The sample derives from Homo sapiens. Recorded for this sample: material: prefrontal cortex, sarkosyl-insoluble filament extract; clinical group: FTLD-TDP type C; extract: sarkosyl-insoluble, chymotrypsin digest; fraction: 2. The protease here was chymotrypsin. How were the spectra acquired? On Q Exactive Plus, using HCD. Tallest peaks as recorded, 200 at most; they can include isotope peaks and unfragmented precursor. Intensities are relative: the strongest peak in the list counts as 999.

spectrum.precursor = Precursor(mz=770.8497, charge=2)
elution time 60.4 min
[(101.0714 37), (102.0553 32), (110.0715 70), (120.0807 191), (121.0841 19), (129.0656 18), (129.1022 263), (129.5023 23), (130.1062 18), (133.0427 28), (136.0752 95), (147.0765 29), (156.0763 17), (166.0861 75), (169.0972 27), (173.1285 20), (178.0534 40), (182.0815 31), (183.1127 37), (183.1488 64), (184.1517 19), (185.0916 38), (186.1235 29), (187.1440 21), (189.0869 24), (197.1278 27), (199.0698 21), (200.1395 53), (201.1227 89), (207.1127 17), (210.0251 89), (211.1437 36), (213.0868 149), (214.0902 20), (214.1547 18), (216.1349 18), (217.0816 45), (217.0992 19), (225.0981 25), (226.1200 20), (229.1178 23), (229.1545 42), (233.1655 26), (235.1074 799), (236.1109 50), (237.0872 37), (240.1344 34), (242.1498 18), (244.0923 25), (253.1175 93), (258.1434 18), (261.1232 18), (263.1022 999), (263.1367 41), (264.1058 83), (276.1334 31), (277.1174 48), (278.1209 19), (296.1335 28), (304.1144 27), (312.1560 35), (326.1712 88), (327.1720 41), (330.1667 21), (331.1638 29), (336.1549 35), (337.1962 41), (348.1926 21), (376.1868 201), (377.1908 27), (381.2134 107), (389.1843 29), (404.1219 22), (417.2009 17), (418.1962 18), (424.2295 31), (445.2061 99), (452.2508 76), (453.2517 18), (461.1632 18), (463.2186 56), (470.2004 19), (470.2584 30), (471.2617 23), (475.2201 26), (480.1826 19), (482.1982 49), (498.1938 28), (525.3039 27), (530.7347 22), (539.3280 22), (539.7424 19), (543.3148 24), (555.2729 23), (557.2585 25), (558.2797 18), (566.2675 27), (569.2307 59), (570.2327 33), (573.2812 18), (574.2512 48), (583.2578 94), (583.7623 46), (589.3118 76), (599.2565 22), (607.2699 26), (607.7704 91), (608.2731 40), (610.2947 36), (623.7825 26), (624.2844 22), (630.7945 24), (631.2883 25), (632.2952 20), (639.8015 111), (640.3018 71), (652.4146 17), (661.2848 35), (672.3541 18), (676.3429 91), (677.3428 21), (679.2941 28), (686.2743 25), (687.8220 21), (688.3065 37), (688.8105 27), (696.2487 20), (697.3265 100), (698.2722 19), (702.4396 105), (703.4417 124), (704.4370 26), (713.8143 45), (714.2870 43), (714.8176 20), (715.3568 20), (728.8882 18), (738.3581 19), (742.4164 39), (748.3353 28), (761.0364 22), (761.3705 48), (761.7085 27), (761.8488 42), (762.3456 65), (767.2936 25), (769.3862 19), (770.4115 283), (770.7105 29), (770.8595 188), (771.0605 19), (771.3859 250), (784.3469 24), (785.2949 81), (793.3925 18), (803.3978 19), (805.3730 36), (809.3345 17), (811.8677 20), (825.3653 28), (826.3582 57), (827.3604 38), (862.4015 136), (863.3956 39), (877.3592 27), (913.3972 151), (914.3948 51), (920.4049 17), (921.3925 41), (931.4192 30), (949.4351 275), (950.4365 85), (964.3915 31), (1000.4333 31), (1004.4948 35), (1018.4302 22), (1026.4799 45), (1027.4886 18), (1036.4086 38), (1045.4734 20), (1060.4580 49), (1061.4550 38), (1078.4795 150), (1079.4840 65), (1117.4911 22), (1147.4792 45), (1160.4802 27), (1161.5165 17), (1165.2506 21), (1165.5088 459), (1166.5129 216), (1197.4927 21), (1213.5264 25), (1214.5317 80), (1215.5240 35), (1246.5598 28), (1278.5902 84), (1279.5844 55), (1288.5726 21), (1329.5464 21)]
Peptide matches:
* DFLSESGESHAKSF [99%]
Molecular formula: C67H97N17O25
Monoisotopic mass: 1539.6842 Da
Explained intensity: 53%
Cleavages seen: 12 of 13
Source protein: Double-stranded RNA-specific editase 1 (ADARB1, P78563)
Location: 250-263
Ions assigned:
- 102.0553: imm. E
- 110.0715: imm. H
- 120.0807: imm. F
- 121.0841: imm. F iso1
- 166.0861: y1
- 173.1285: int LS-CO
- 183.1127: int LS-H2O
- 189.0869: int SE-CO
- 199.0698: int SE-H2O
- 200.1395: int AK
- 201.1227: int LS
- 216.1349: int KS
- 217.0816: int SE
- 225.0981: int SH
- 235.1074: a2
- 236.1109: a2 iso1
- 253.1175: y2
- 263.1022: b2
- 264.1058: b2 iso1
- 296.1335: int SHA
- 304.1144: int SES
- 312.1560: int LSE-H2O
- 330.1667: int LSE
- 337.1962: int HAK
- 348.1926: a3
- 376.1868: b3
- 377.1908: b3 iso1
- 381.2134: y3
- 424.2295: int SHAK
- 445.2061: b4-H2O
- 452.2508: y4
- 453.2517: y4 iso1
- 463.2186: b4
- 475.2201: y9^2
- 530.7347: y10-H2O^2
- 539.7424: y10^2
- 574.2512: b5-H2O
- 583.2578: y11^2
- 583.7623: y11^2 iso1
- 589.3118: y5
- 630.7945: y12-H2O^2
- 631.2883: y12-NH3^2
- 639.8015: y12^2
- 640.3018: y12^2 iso1
- 661.2848: b6-H2O
- 676.3429: y6
- 677.3428: y6 iso1
- 679.2941: b6
- 688.3065: b13^2
- 688.8105: b13^2 iso1
- 761.8488: precursor-H2O^2
- 762.3456: precursor-NH3^2
- 805.3730: y7
- 862.4015: y8
- 931.4192: y9-H2O
- 949.4351: y9
- 950.4365: y9 iso1
- 1060.4580: y10-H2O
- 1061.4550: y10-H2O iso1
- 1078.4795: y10
- 1079.4840: y10 iso1
- 1160.4802: b11
- 1165.5088: y11
- 1166.5129: y11 iso1
- 1278.5902: y12
- 1279.5844: y12 iso1
- 1288.5726: b12